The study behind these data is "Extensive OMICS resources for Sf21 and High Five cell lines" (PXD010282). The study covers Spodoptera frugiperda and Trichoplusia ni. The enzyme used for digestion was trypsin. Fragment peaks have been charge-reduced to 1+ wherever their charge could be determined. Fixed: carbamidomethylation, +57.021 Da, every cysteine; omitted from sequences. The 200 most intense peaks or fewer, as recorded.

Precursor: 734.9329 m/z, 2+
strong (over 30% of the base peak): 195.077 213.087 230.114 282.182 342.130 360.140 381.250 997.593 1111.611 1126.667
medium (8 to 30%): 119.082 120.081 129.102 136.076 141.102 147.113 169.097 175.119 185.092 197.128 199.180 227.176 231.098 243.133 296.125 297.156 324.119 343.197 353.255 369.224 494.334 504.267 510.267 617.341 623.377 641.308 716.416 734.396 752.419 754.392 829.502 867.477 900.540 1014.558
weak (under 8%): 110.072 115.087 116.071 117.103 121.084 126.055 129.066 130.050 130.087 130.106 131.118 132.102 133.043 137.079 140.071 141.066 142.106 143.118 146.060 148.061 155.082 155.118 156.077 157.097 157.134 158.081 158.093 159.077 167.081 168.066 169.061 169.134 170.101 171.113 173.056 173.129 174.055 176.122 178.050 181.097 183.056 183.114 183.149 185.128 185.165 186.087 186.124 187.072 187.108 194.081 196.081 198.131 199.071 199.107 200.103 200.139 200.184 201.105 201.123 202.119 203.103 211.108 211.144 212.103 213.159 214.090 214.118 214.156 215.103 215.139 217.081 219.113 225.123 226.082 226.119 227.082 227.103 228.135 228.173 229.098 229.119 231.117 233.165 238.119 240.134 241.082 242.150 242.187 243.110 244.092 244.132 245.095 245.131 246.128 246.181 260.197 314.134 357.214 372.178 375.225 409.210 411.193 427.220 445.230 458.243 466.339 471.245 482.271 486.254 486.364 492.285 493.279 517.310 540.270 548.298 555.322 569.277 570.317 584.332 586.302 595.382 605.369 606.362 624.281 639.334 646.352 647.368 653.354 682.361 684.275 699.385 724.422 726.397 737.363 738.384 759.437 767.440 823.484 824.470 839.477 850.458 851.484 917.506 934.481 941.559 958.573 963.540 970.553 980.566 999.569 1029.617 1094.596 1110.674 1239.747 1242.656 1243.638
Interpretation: TQLPAQNVMLILK
ID confidence: high
Runners-up: none in contention
PTMs: none
Calculated mass: 1467.8483 Da
Explained intensity: 26%
Bond coverage: 7 of 12
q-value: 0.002
Peaks accounted for: y(1)-H2O+ = 129.102, y(1)-NH3+ = 130.087, y(1)-H2O+ 13C = 130.106, y(1)+ = 147.113, a(2)+ = 202.119, b(2)-H2O+ = 212.103, b(2)-NH3+ = 213.087, b(2)-NH3+ 13C = 214.090, b(2)+ = 230.114, b(2)+ 13C = 231.117, y(2)-H2O+ = 242.187, y(2)+ = 260.197, int(LPA) = 282.182, int(PAQ) = 297.156, b(3)+ = 343.197, int(NVML) = 458.243, y(4)+ = 486.364, b(5)-H2O+ = 493.279, int(PAQNV) = 510.267, y(10)-NH3++ = 555.322, int(PAQNVM) = 641.308, y(8)+ = 958.573, y(9)+ = 1029.617, y(10)+ = 1126.667, y(11)+ = 1239.747